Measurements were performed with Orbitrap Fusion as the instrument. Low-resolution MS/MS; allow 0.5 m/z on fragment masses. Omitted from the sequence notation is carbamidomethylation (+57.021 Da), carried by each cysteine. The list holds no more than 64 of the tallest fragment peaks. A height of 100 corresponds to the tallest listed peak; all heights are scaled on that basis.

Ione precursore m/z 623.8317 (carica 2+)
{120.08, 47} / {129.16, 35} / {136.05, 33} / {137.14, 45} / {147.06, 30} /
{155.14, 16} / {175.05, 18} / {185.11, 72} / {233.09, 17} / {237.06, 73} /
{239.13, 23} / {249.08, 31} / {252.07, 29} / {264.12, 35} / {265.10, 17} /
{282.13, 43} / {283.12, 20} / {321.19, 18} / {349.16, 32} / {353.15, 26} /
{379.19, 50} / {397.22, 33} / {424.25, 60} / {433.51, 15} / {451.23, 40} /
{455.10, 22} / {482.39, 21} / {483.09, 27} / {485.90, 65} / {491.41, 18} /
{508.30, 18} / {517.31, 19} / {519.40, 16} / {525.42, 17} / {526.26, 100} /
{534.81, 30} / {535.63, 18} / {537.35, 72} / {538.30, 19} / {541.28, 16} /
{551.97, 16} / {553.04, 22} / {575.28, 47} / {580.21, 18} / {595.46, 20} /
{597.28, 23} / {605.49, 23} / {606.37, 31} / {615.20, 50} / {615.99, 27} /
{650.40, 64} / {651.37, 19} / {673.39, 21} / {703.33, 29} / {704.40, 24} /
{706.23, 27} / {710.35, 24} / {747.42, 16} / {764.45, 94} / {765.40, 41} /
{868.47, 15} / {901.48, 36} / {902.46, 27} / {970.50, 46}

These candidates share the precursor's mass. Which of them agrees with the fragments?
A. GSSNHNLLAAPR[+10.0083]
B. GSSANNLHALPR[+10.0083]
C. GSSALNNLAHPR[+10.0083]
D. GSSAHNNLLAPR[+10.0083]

Select A (GSSNHNLLAAPR[+10.0083]). b and y ions matched: 15 for A, 6 for B, 6 for C and 7 for D.

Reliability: almost certain
Fragment matches: 185.11 (y1) | 264.12 (y2-H2O) | 282.13 (y2) | 353.15 (y3) | 424.25 (y4) | 451.23 (y8^2) | 455.10 (a5) | 483.09 (b5) | 508.30 (y9^2) | 519.40 (y5-H2O) | 537.35 (y5) | 538.30 (y5 iso1) | 551.97 (y10^2) | 580.21 (b6-NH3) | 595.46 (y11^2) | 597.28 (b6) | 650.40 (y6) | 651.37 (y6 iso1) | 710.35 (b7) | 747.42 (y7-NH3) | 764.45 (y7) | 765.40 (y7 iso1) | 901.48 (y8)